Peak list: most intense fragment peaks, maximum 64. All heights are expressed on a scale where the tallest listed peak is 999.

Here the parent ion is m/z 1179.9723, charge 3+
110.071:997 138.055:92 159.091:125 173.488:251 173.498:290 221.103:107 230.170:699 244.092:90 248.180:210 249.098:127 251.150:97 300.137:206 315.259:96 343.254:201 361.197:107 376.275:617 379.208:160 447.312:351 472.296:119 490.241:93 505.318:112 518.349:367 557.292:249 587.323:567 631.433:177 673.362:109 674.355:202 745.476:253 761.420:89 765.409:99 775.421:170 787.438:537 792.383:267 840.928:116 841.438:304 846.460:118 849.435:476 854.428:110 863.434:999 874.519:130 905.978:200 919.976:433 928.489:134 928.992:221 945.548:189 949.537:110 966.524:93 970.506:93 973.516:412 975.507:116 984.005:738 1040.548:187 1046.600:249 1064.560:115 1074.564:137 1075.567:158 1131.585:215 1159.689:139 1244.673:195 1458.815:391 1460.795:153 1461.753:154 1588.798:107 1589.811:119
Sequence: [+229.1629]-LEDSLWTGLTDQHIQIPMAITAENLAAK[+229.1629]
P(correct): 99%
Not ruled out: none close
Modified residues: a TMT 6/10/11-plex tag on the N-terminus and a TMT 6/10/11-plex tag on K28
Molecular formula: C152[13C]8H259N37[15N]2O48S
Calculated mass: 3536.8955 Da
Precursor error: -0.1 ppm
Cleavages seen: 23 of 27
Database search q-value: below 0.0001
Taxon: Sus scrofa
Precursor neutral mass: 3536.895 Da
Peak labels: {"110.071": "imm H", "159.091": "imm W", "230.170": "tag ion", "244.092": "internal DQ", "251.150": "internal HI", "300.137": "internal PMA", "315.259": "a1", "343.254": "b1", "376.275": "y1", "379.208": "internal QHI", "447.312": "y2", "472.296": "b2", "518.349": "y3", "587.323": "b3", "631.433": "y4", "674.355": "b4", "745.476": "y5", "787.438": "b5", "854.428": "b13-H2O++", "863.434": "b13++", "874.519": "y6", "919.976": "b14++", "945.548": "y7", "973.516": "b6", "984.005": "b15++", "1040.548": "b16++", "1046.600": "y8", "1074.564": "b7", "1075.567": "b7 iso1", "1131.585": "b8", "1159.689": "y9", "1244.673": "b9", "1458.815": "y12", "1588.798": "b12", "1589.811": "y27-NH3++"}

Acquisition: Sample organism: Sus scrofa domesticus. Protease: trypsin. Acquired on Orbitrap Fusion with HCD.